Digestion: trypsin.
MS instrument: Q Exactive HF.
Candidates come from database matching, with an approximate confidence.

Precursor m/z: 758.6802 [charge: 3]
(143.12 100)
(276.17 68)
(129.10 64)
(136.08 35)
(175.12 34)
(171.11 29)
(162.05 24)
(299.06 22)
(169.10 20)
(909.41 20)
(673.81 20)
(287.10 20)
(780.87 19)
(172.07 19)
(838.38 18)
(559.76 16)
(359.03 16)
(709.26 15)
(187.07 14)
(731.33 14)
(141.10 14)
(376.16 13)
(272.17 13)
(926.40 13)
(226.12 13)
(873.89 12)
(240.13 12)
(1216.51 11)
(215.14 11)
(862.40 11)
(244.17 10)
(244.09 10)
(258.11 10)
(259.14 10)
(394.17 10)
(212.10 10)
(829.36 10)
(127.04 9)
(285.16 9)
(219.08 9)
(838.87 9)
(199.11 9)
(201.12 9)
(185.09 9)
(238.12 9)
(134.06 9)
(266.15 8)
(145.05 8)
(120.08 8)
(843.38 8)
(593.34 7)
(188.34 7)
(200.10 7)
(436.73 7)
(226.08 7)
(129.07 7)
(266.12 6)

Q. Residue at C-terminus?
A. Residue: arginine (R).

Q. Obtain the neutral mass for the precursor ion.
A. By the relation M = (m/z − 1.00728) × 3, M is 2273.019 Da.

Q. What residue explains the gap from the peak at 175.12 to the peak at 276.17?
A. Spacing 101.05 -> threonine (T), residue mass 101.05.

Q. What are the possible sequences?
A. GLNGDAADVDIDENRENAETR
Confidence: 99%

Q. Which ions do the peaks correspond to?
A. y1 = 175.12, y2 = 276.17, y9^2 = 559.76, y11^2 = 673.81, y12^2 = 731.33, y13^2 = 780.87, y14^2 = 838.38, y15^2 = 873.89, y16^2 = 909.41, b2 = 171.11, b3 = 285.16, y2-NH3 = 259.14, y10-NH3 = 1216.51, y14-H2O^2 = 829.36, b18-H2O^2 = 926.40, a2 = 143.12, internal-NG = 172.07, internal-DA = 187.07, internal-EN = 244.09, internal-DAA = 258.11, internal-NGD = 287.10

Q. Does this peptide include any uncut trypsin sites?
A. 1 missed: after R15.